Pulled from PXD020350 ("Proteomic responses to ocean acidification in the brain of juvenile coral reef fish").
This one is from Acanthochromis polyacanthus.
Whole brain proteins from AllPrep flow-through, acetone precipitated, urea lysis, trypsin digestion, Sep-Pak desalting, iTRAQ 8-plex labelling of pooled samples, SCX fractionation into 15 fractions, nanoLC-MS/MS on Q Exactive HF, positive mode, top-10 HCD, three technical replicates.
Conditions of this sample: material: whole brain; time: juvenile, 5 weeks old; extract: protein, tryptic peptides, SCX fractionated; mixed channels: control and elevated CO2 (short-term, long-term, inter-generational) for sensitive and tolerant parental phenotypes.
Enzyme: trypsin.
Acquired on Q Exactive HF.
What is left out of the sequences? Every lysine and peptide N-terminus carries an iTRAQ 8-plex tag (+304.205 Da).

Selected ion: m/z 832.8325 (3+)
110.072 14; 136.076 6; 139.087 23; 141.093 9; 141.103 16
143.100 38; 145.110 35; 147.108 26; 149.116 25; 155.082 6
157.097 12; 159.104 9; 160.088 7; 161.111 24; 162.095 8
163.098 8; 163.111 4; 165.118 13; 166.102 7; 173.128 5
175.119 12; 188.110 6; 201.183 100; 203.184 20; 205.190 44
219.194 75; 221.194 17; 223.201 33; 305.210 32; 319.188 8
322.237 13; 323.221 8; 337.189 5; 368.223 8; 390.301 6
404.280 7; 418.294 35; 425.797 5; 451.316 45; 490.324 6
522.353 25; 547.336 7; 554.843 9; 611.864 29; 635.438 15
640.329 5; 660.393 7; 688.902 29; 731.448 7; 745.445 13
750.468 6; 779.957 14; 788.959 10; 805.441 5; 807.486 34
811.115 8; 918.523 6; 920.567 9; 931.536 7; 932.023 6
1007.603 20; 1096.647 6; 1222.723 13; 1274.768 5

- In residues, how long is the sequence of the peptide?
  Residue count: 15.

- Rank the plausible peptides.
  IKEENPGISIGDIAK
Estimated confidence: 0.99
Other possibilities: none

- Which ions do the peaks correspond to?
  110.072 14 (?); 136.076 6 (?); 139.087 23 (?); 141.093 9 (?); 141.103 16 (?)
143.100 38 (?); 145.110 35 (?); 147.108 26 (?); 149.116 25 (?); 155.082 6 (?)
157.097 12 (?); 159.104 9 (?); 160.088 7 (?); 161.111 24 (?); 162.095 8 (?)
163.098 8 (?); 163.111 4 (?); 165.118 13 (?); 166.102 7 (?); 173.128 5 (?)
175.119 12 (?); 188.110 6 (?); 201.183 100 (?); 203.184 20 (?); 205.190 44 (?)
219.194 75 (?); 221.194 17 (?); 223.201 33 (?); 305.210 32 (tag ion); 319.188 8 (?)
322.237 13 (?); 323.221 8 (?); 337.189 5 (?); 368.223 8 (?); 390.301 6 (a1)
404.280 7 (?); 418.294 35 (b1); 425.797 5 (b2++); 451.316 45 (y1); 490.324 6 (b3++)
522.353 25 (y2); 547.336 7 (?); 554.843 9 (b4++); 611.864 29 (b5++); 635.438 15 (y3)
640.329 5 (?); 660.393 7 (b6++); 688.902 29 (b7++); 731.448 7 (?); 745.445 13 (b8++)
750.468 6 (y4); 779.957 14 (b9-H2O++); 788.959 10 (b9++); 805.441 5 (?); 807.486 34 (y5)
811.115 8 (?); 918.523 6 (?); 920.567 9 (y6); 931.536 7 (b12++); 932.023 6 (?)
1007.603 20 (y7); 1096.647 6 (?); 1222.723 13 (b5); 1274.768 5 (y10)

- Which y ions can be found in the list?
  y1, y2, y3, y4, y5, y6, y7 and y10.